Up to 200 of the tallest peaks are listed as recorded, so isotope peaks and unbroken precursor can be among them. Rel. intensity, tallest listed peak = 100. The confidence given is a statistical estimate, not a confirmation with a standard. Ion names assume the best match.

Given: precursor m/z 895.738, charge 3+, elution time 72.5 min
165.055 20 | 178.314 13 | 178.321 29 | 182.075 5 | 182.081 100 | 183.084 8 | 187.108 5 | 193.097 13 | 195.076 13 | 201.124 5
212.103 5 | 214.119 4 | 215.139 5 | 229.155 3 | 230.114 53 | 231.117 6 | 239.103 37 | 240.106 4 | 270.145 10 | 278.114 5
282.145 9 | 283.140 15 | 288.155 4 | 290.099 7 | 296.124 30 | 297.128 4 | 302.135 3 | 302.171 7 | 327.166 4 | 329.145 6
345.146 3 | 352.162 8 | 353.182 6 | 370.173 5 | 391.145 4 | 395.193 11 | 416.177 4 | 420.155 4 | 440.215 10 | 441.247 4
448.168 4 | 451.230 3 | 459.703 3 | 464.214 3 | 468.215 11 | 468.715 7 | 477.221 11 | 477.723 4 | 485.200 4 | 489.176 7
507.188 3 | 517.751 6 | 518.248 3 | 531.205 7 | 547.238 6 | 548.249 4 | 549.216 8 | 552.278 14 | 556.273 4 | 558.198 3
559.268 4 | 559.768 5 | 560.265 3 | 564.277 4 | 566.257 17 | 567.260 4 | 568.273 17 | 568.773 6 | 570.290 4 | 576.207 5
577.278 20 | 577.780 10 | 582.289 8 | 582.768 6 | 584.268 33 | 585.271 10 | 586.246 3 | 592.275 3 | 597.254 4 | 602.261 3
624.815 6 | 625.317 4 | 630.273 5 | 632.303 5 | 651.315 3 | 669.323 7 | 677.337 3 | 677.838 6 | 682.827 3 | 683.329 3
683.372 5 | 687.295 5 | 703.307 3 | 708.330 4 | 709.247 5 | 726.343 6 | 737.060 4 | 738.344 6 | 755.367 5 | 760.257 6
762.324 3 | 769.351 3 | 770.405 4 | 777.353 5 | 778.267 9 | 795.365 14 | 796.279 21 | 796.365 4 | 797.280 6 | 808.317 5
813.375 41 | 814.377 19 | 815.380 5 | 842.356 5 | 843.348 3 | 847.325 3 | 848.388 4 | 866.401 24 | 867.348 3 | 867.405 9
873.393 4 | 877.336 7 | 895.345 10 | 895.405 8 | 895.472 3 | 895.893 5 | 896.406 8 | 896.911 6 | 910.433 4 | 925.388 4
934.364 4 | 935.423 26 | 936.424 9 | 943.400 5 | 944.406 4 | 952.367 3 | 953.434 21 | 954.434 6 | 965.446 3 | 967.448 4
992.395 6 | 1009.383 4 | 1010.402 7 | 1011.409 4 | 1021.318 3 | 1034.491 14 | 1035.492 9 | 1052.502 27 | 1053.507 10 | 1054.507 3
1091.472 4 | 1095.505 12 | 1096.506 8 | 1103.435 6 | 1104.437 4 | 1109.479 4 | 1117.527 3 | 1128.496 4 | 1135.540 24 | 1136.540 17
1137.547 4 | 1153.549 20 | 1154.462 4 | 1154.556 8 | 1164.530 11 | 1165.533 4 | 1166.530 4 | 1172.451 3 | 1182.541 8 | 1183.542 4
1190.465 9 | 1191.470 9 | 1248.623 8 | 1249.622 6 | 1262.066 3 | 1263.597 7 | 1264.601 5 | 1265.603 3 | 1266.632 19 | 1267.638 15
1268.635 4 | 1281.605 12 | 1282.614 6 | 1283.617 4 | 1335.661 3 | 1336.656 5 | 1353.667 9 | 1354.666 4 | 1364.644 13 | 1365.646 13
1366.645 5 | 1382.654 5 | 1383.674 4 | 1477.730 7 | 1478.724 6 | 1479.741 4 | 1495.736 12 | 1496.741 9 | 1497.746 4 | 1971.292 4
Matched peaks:
m/z 182.081: y1 +Y
m/z 239.103: y2 +G
m/z 296.124: y3 +G
m/z 395.193: y4 +V
m/z 597.254: y6 +SD
m/z 842.356: y9 +GTS
m/z 943.400: y10 +T
m/z 1103.435: y11 +C[Carbamidomethyl]
m/z 1190.465: y12 +S
m/z 230.114: b2 +TQ
m/z 327.166: b3 +P
m/z 582.289: b6 +PSA
m/z 669.323: b7 +S
m/z 726.343: b8 +G
m/z 813.375: b9 +S
m/z 910.433: b10 +P
m/z 967.448: b11 +G
m/z 1095.505: b12 +Q
m/z 1182.541: b13 +S
m/z 1281.605: b14 +V
m/z 1382.654: b15 +T
m/z 1495.736: b16 +I
m/z 278.114: y3-H2O
m/z 925.388: y10-H2O
m/z 1172.451: y12-H2O
m/z 212.103: b2-H2O
m/z 564.277: b6-H2O
m/z 651.315: b7-H2O
m/z 708.330: b8-H2O
m/z 795.365: b9-H2O
m/z 1164.530: b13-H2O
m/z 1263.597: b14-H2O
m/z 1364.644: b15-H2O
m/z 1477.730: b16-H2O
m/z 1354.666: a15
m/z 214.119: internal VGG
m/z 270.145: internal SVT-H2O
m/z 282.145: internal PPS
m/z 283.140: internal PGQ
m/z 288.155: internal SVT
m/z 290.099: internal SSD
m/z 302.135: internal SDV
m/z 302.171: internal TIS
m/z 329.145: internal SGSP
m/z 353.182: internal PPSA
m/z 370.173: internal SPGQ
m/z 391.145: internal TSSD
m/z 420.155: internal C[Carbamidomethyl]TGT
m/z 440.215: internal PPSAS
m/z 570.290: internal PGQSVT
m/z 183.084: y1 13C
m/z 231.117: b2 13C
m/z 240.106: y2 13C
m/z 297.128: y3 13C
m/z 796.365: b9-H2O 13C
m/z 814.377: b9 13C
m/z 815.380: b9 13C2
m/z 944.406: y10 13C
m/z 1096.506: b12 13C
m/z 1104.437: y11 13C
m/z 1165.533: b13-H2O 13C
m/z 1166.530: b13-H2O 13C2
m/z 1183.542: b13 13C
m/z 1191.470: y12 13C
m/z 1264.601: b14-H2O 13C
m/z 1265.603: b14-H2O 13C2
m/z 1282.614: b14 13C
m/z 1283.617: b14 13C2
m/z 1365.646: b15-H2O 13C
m/z 1366.645: b15-H2O 13C2
m/z 1478.724: b16-H2O 13C
m/z 1496.741: b16 13C
m/z 1497.746: b16 13C2
Sequence: TQPPSASGSPGQSVTISC[Carbamidomethyl]TGTSSDVGGY
Probability: 0.99
Modified residues: carbamidomethylation on C18
Elemental formula: C109H173N31O46S
Theoretical neutral mass: 2684.1872 Da
Protein: Immunoglobulin lambda variable 2-8 (IGLV2-8, P01709)
Location: 24-51
Taxon: Homo sapiens
Neutral mass: 2684.192 Da
Stretches of unproven order: T1-Q2, P4-A6, G20-S22, S23-D24

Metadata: The material is from Homo sapiens. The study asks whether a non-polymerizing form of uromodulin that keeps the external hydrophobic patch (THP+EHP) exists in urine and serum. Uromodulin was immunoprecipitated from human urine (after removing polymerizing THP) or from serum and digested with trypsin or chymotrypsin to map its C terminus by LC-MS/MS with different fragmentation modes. Sample conditions: method: Orbitrap Fusion Lumos, chymotrypsin digest, EThcD. The protease used was chymotrypsin. Ions fragmented via HCD.